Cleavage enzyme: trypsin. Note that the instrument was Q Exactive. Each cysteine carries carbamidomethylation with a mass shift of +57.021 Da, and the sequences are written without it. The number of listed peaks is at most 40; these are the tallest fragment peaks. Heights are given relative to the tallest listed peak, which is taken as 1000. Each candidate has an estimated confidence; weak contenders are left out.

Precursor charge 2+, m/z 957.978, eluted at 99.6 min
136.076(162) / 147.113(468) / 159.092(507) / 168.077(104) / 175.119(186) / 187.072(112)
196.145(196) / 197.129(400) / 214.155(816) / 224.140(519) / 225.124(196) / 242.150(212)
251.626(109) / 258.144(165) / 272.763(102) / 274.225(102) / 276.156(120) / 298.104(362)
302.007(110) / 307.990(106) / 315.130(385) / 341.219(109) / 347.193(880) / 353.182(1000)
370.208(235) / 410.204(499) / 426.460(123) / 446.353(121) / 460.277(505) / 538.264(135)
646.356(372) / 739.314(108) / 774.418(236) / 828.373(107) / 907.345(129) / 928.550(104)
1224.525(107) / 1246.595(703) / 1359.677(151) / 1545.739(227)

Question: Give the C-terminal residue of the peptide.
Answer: K, that is, lysine.

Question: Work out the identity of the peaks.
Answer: 147.113 is y1 | 276.156 is y2 | 347.193 is y3 | 460.277 is y4 | 646.356 is y5 | 774.418 is y6 | 1246.595 is y10 | 1359.677 is y11 | 1545.739 is y13 | 242.150 is b2 | 370.208 is b3 | 258.144 is y2-18 | 224.140 is b2-18 | 225.124 is b2-17 | 353.182 is b3-17 | 410.204 is b4-17 | 538.264 is b5-18 | 214.155 is a2 | 187.072 is internal-GE | 315.130 is internal-QGE | 159.092 is immonium W

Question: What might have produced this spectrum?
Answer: QLQGEIDDLEQWIAEK (very strong)

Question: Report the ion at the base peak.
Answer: The identity of the m/z 353.182 peak is b3-17: the first 3 residues (QLQ), charge 1+ after loss of ammonia.